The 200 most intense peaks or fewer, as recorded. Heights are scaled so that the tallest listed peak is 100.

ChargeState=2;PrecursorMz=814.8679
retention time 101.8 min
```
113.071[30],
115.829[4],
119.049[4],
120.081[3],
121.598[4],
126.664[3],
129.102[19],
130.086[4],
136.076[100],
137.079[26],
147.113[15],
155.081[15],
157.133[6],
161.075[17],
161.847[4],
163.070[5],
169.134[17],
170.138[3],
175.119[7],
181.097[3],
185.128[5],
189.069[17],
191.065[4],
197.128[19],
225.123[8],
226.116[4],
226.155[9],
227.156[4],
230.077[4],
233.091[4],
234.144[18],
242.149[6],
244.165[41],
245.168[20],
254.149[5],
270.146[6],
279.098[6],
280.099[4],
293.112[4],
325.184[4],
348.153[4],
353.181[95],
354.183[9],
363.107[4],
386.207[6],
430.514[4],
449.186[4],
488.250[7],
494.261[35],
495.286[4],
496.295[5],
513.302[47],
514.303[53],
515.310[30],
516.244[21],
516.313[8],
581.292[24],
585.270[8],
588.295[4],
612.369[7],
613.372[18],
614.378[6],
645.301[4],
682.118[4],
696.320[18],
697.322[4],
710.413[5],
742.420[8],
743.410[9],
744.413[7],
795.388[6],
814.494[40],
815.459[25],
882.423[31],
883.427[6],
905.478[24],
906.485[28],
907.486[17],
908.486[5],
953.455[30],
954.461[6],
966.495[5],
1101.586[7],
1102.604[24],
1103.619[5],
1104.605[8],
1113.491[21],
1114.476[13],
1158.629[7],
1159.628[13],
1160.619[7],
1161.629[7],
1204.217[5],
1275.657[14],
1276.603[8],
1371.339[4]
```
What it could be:
#1 [-17.0265]-QLQYC[+57.0215]ASVDSPYSK | almost certain, 99%
Mods: cyclisation to pyroglutamate on the N-terminus and carbamidomethylation on C5; Calculated monoisotopic mass: 1627.7188 Da; Neutral mass: 1627.721 Da
Fragment ions: 147.113: y1, 234.144: y2, 494.261: y4, 581.292: y5, 696.320: y6, 795.388: y7, 882.423: y8, 953.455: y9, 1113.491: y10, 225.123: b2, 353.181: b3, 516.244: b4, 129.102: y1-18, 130.086: y1-17, 197.128: a2, 325.184: a3, 488.250: a4, 242.149: int LQ, 348.153: int SPY, 136.076: imm Y, 137.079: imm Y iso1, 354.183: b3 iso1, 697.322: y6 iso1, 883.427: y8 iso1, 954.461: y9 iso1

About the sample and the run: This sample is of Mus musculus origin. Recorded for this sample: material: whole brain lysate immunoprecipitate; treatment: control IgG IP; extract: gel plug in-gel tryptic digest. Proteins were digested with trypsin. Fragmentation was carried out by HCD, with Q Exactive Plus as the instrument.